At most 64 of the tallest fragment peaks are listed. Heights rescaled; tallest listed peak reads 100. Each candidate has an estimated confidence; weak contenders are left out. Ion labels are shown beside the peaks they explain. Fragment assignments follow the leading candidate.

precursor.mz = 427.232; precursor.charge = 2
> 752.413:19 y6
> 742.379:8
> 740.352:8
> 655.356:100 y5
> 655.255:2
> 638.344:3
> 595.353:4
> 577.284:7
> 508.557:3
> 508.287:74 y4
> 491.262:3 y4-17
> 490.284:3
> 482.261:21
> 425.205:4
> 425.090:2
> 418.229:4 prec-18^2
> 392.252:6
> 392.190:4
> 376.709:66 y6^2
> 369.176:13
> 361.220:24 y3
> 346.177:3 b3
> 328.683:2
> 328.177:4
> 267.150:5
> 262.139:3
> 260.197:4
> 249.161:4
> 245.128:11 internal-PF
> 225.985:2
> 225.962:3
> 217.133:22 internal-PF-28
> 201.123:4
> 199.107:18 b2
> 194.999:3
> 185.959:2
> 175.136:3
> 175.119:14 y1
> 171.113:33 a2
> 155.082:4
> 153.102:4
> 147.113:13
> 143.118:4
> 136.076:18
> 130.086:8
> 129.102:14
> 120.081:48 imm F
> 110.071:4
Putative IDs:
- TPFFSVR (0.99)
PTMs: none
Explained intensity: 69%
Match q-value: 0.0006
Order taken from the database: S5-V6

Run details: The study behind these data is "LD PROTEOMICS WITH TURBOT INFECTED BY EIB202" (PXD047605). The material is from Scophthalmus maximus. Recorded for this sample: material: liver lipid droplets; time: 48 hours post-injection; treatment: PBS injection (control). Digested with trypsin. Instrument = Q Exactive HF; fragmentation = HCD.